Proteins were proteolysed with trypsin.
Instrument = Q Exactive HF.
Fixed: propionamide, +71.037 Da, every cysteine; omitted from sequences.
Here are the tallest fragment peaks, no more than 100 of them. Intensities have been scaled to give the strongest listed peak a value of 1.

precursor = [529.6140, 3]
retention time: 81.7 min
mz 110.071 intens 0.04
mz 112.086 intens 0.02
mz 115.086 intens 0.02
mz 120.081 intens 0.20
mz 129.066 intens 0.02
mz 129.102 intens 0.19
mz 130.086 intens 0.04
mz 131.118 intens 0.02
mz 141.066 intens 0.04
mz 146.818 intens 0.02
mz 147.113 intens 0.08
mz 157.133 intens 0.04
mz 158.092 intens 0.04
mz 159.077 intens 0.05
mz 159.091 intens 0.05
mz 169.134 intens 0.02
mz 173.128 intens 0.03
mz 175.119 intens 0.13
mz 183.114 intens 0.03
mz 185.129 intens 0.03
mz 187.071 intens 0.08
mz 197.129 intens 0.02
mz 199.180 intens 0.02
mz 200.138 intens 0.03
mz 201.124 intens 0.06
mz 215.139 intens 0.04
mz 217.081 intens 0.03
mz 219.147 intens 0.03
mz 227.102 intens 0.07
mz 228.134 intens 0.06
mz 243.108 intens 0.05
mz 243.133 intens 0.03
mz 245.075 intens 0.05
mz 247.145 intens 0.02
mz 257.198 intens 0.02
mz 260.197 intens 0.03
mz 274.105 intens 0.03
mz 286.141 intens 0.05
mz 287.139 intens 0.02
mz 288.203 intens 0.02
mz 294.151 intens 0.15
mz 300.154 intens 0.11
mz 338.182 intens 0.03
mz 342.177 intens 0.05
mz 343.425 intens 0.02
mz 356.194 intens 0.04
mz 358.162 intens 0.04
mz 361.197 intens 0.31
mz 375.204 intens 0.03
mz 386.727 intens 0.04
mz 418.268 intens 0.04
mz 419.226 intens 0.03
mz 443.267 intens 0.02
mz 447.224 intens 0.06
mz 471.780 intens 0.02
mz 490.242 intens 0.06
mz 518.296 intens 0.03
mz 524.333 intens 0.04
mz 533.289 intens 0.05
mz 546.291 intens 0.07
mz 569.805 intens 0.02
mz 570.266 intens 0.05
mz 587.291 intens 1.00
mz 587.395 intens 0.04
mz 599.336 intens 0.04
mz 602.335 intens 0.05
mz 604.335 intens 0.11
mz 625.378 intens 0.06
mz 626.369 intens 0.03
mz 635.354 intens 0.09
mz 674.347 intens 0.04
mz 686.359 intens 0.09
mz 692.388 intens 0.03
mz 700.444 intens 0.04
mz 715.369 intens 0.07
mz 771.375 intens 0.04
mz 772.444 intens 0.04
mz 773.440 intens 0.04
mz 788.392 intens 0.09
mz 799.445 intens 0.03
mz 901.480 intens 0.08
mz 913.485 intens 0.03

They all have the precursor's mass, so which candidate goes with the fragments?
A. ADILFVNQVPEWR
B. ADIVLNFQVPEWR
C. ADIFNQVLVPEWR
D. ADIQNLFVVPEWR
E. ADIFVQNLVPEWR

Answer E: ADIFVQNLVPEWR. How many b and y ions match? 9 for A, 9 for B, 12 for C, 9 for D and 15 for E.

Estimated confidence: confident, 99%
Fragment ions: 587.291 is y4, 361.197 is y2, 120.081 is F immonium, 294.151 is y4(2+), 175.119 is y1, 300.154 is b3, 788.392 is b7, 686.359 is y5, 187.071 is b2, 901.480 is b8, 546.291 is b5, 227.102 is int. PE, 490.242 is y3, 447.224 is b4, 228.134 is int. VQ, 342.177 is int. VQN, 159.091 is W immonium, 243.108 is int. QN, 570.266 is y4-NH3, 159.077 is a2, 771.375 is b7-NH3, 356.194 is int. QNL, 158.092 is y1-NH3, 674.347 is b6, 200.138 is int. VQ-CO, 219.147 is int. FV-CO, 913.485 is y7, 799.445 is y6, 518.296 is a5, 375.204 is int. FVQ, 419.226 is a4, 112.086 is R-NH3 immonium, 247.145 is int. FV, 197.129 is int. VP, 169.134 is int. VP-CO